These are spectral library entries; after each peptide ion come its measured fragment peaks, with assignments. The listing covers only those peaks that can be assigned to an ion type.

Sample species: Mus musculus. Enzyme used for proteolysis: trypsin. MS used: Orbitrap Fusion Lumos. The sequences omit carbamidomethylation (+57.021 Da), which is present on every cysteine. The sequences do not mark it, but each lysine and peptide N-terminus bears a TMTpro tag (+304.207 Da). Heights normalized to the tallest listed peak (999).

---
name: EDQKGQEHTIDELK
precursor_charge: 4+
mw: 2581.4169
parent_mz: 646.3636
mz_values: [110.072,305.215,434.259,451.323,520.951,549.287,554.629,555.327,564.406,583.838,630.671,675.444,693.451,712.390,808.476,921.564,1057.557]
intensity_values: [973,268,93,602,218,361,125,335,293,274,123,99,248,999,521,246,224]
ion: ["Imm-H","intact tag","b1","y1","b8+++","b2","b9+++","b4++","y2","b5++","b11+++","y3-H2O","y3","b7++","y4","y5","b13-H2O++"]
Confidence: near certain, 99%

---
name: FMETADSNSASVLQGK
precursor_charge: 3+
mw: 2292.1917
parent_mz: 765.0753
mz_values: [305.215,451.325,508.344,583.330,619.368,636.401,712.375,813.410,884.458,921.462,935.590,999.478]
intensity_values: [384,636,999,398,269,403,680,520,253,227,269,574]
ion: ["intact tag","y1","y2","b2","y3-NH3","y3","b3","b4","b5","y15++","y6","b6"]
Confidence: near certain, 99%

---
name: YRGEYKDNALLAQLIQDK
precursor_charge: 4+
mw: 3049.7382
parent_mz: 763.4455
mz_values: [101.071,200.104,242.150,305.216,338.702,451.322,507.619,545.634,566.350,569.312,607.008,644.703,668.382,676.395,677.382,694.409,711.068,748.763,760.923,807.492,817.945,844.956,853.468,901.495,910.008,920.584,966.548,993.564,1002.068,1066.103]
intensity_values: [259,107,86,165,178,704,365,84,827,245,649,755,818,157,482,999,902,113,329,525,313,134,583,98,849,159,597,81,586,463]
ion: ["Imm-Q","AQ internal","QL internal","intact tag","y3-H2O++","y1","b7+++","b8+++","y2","b9+++","b10+++","b11+++","b12+++","y3-H2O","y3-NH3","y3","b13+++","b14+++","b7++","y4","b8++","b9-NH3++","b9++","b10-NH3++","b10++","y5","b11++","b12-NH3++","b12++","b13++"]
Confidence: near certain, 99%

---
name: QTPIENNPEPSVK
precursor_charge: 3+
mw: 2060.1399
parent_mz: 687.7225
mz_values: [101.072,102.056,157.098,185.094,199.110,227.104,305.217,367.744,433.277,451.324,506.325,516.313,534.324,550.393,637.426,716.466,734.477,744.465,873.502,960.571,987.551,1084.571]
intensity_values: [112,94,82,163,241,198,141,100,345,550,104,182,747,298,447,246,999,318,184,66,181,73]
ion: ["Imm-Q","Imm-E","PS-CO internal","PS internal","TP internal","PE internal","intact tag","y4++","b1","y1","a2","b2-H2O","b2","y2","y3","y4-H2O","y4","b4","b5","y6","b6","b7-NH3"]
Confidence: near certain, 99%